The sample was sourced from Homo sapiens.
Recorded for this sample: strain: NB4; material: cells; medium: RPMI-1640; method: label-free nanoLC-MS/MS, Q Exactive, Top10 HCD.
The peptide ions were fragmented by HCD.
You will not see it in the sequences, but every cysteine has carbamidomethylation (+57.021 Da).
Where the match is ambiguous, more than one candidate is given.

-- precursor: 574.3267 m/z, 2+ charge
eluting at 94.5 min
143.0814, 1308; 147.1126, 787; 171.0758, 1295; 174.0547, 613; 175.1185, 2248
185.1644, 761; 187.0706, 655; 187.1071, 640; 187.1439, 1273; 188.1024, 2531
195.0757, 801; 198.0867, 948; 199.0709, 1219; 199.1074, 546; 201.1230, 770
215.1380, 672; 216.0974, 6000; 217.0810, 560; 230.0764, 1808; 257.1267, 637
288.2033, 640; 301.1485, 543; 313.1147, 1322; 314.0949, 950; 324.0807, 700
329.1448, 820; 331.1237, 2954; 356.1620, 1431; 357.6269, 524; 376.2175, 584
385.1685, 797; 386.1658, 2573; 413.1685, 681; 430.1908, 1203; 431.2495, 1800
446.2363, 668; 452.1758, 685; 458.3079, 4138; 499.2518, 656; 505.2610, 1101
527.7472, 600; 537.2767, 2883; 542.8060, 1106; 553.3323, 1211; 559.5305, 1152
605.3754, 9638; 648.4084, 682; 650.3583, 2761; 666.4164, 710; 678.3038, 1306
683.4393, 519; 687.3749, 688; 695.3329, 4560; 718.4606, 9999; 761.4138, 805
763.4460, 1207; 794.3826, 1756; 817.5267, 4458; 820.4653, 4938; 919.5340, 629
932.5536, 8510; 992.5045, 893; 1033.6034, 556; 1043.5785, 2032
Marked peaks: y1 = 175.1185, a2 = 188.1024, b2-H2O = 198.0867, b2-NH3 = 199.0709, b2 = 216.0974, int(TD) = 217.0810, y2 = 288.2033, b3-H2O = 313.1147, b3-NH3 = 314.0949, b3 = 331.1237, b4-NH3 = 413.1685, b4 = 430.1908, y4 = 458.3079, y5 = 605.3754, y6 = 718.4606, y7 = 817.5267, y8 = 932.5536, y9 = 1033.6034
Sequence: NTDVLFGLLR
Reliability: 99%
Modifications: none
Theoretical neutral mass: 1146.6397 Da
Organism: Homo sapiens
Residues the ladder does not order: G7-L8